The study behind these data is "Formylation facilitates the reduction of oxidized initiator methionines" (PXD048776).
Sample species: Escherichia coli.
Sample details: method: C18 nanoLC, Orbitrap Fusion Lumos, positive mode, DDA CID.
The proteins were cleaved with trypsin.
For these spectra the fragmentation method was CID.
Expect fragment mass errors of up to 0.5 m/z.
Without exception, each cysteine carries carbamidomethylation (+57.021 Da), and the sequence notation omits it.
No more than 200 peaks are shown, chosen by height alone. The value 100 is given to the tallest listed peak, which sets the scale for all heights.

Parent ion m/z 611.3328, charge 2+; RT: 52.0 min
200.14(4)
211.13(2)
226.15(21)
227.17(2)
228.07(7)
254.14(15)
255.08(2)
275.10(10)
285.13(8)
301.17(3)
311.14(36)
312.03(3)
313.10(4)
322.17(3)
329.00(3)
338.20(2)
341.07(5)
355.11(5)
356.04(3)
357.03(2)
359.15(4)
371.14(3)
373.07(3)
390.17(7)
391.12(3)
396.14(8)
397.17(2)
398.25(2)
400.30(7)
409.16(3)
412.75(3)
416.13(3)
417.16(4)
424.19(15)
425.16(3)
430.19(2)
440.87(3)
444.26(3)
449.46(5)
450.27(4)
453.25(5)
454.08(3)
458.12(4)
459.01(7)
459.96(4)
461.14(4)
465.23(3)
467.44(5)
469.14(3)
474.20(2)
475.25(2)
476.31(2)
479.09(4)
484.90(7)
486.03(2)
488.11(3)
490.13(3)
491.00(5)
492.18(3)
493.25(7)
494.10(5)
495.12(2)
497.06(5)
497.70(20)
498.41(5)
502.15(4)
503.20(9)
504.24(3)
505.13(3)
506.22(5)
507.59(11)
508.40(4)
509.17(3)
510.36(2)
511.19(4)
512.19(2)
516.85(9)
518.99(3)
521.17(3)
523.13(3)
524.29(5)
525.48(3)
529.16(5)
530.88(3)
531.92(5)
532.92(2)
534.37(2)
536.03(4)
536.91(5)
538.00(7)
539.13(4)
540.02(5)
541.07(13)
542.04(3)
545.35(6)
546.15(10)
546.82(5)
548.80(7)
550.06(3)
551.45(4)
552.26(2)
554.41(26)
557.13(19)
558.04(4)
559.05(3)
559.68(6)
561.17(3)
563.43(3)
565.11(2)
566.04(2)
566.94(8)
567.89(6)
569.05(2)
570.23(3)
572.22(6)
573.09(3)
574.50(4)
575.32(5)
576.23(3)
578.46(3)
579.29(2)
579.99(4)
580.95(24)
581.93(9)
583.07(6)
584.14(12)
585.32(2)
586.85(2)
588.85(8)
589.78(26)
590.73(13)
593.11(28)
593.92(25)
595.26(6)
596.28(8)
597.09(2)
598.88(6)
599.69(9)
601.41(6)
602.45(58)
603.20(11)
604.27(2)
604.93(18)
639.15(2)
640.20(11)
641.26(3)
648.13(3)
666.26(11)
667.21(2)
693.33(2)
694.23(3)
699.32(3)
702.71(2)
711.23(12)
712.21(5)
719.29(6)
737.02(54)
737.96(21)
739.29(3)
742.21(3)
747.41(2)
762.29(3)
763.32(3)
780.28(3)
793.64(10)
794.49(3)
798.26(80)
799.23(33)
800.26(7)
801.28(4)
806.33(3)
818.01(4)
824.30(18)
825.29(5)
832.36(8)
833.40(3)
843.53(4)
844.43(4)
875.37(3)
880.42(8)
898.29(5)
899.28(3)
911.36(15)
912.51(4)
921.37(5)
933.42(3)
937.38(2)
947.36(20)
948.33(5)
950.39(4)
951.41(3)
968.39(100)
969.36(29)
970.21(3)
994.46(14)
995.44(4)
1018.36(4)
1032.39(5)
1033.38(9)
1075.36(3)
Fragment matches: 275.10 (y3+), 390.17 (y4+), 503.20 (y5+), 640.20 (y6+), 711.23 (y7+), 798.26 (y8+), 911.36 (y9+), 968.39 (y10+), 254.14 (b2+), 311.14 (b3+), 424.19 (b4+), 511.19 (b5+), 719.29 (b7+), 832.36 (b8+), 947.36 (b9+), 226.15 (a2+), 396.14 (a4+), 602.45 (precursor-H2O++), 391.12 (y4+ isotope), 425.16 (b4+ isotope), 504.24 (y5+ isotope), 641.26 (y6+ isotope), 712.21 (y7+ isotope), 799.23 (y8+ isotope), 833.40 (b8+ isotope), 912.51 (y9+ isotope), 948.33 (b9+ isotope), 969.36 (y10+ isotope)
First choice: [Delta:H(2)C(2)]-NIGISAHIDAGK (moderate)